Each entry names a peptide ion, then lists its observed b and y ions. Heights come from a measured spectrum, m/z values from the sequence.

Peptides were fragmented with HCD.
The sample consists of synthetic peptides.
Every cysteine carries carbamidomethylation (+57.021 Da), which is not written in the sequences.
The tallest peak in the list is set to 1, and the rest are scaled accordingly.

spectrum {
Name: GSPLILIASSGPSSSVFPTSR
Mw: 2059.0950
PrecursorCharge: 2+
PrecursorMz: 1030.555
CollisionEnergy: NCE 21
175.119[0.061] y1
262.151[0.045] y2
355.198[0.101] b4
460.251[1.000] y4
468.282[0.296] b5
581.366[0.461] b6
607.320[0.423] y5
694.450[0.516] b7
706.388[0.054] y6
765.487[0.532] b8
793.420[0.129] y7
852.519[0.277] b9
880.452[0.047] y8
939.551[0.102] b10
958.528[0.070] y19++
996.572[0.117] b11
1064.537[0.602] y10
1121.559[0.719] y11
1208.591[0.354] y12
1295.623[0.537] y13
1366.660[0.603] y14
1453.790[0.066] b16
1479.744[0.221] y15
1592.828[0.161] y16
1600.858[0.218] b17
}

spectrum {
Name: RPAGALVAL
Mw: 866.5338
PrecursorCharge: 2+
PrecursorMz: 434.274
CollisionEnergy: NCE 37
132.102[0.597] y1
203.139[0.175] y2
227.132[0.091] b5++
254.161[0.077] b2
283.674[0.185] b6++
453.257[0.302] b5
566.341[1.000] b6
665.409[0.334] b7
736.446[0.127] b8
}

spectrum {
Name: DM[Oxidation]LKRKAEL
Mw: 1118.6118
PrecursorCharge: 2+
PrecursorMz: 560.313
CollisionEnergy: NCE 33
261.145[0.114] y2
263.070[0.781] b2
372.740[0.206] y6++
376.154[0.098] b3
394.726[0.134] b6++
429.282[0.518] y7++
430.245[0.423] b7++
460.277[0.252] y4
494.766[0.934] b8++
502.800[1.000] y8++
616.378[0.638] y5
744.473[0.936] y6
788.445[0.152] b6
857.557[0.980] y7
859.482[0.259] b7
}

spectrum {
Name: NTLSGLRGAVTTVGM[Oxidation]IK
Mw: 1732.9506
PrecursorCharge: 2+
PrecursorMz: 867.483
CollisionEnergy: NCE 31
147.113[0.958] y1
216.098[0.528] b2
260.197[0.932] y2
329.182[0.248] b3
407.232[0.137] y3
416.214[0.075] b4
464.254[0.983] y4
563.322[0.404] y5
586.320[0.132] b6
586.325[0.132] b12++
664.370[0.835] y6
664.370[0.835] b14++
737.888[0.277] b15++
742.421[0.263] b7
765.417[0.420] y7
864.486[0.116] y8
870.479[0.249] b9
969.548[0.712] b10
992.544[0.132] y10
1070.595[0.389] b11
1171.643[0.556] b12
1270.711[1.000] b13
1327.733[0.480] b14
1474.768[0.447] b15
}

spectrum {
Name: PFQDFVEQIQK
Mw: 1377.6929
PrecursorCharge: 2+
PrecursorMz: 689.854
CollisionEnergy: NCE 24
147.113[0.391] y1
245.128[1.000] b2
275.171[0.298] y2
373.187[0.678] b3
388.255[0.181] y3
488.214[0.435] b4
516.314[0.236] y4
567.793[0.152] y9++
635.282[0.233] b5
641.327[0.205] y10++
645.357[0.486] y5
734.351[0.293] b6
744.425[0.340] y6
863.393[0.104] b7
891.493[0.348] y7
991.452[0.101] b8
1006.520[0.451] y8
1104.536[0.065] b9
1134.579[0.471] y9
1232.595[0.080] b10
1281.647[0.161] y10
}